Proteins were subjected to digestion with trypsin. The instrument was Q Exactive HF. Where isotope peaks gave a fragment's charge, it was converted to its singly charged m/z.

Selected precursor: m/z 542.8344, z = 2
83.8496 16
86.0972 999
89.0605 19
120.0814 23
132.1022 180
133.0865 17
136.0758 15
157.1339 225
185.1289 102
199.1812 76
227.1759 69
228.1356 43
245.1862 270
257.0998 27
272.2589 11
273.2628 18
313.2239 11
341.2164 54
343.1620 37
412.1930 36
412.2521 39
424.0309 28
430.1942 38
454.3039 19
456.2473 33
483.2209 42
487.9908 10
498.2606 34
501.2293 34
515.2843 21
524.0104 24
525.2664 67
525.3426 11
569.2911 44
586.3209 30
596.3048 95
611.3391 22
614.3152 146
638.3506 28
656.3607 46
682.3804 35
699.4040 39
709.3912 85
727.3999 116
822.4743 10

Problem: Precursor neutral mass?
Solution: The value is 1083.654 Da, the product of (m/z − 1.00728) and 2.

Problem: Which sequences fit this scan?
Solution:
1) ALSDGGLLILL, probability 99%

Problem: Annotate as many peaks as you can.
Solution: 86.0972 = immonium L/I, 132.1022 = y1+, 157.1339 = a2+, 185.1289 = b2+, 227.1759 = y2-H2O+, 228.1356 = int(GGL), 245.1862 = y2+, 341.2164 = int(GGLL), 343.1620 = int(DGGL), 483.2209 = b6-H2O+, 501.2293 = b6+, 586.3209 = a7+, 596.3048 = b7-H2O+, 614.3152 = b7+, 699.4040 = a8+, 709.3912 = b8-H2O+, 727.3999 = b8+, 822.4743 = b9-H2O+

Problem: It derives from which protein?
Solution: Biotin carboxylase (SMACR_09567, A0A8S8ZG96), residues 649 to 659.

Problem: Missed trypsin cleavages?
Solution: No missed sites.

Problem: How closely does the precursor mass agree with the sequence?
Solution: By calculation the m/z is 542.8343, which means an error of +0.3 ppm.

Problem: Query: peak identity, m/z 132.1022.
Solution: m/z 132.1022 = y1+; the last residue (L), charge 1+.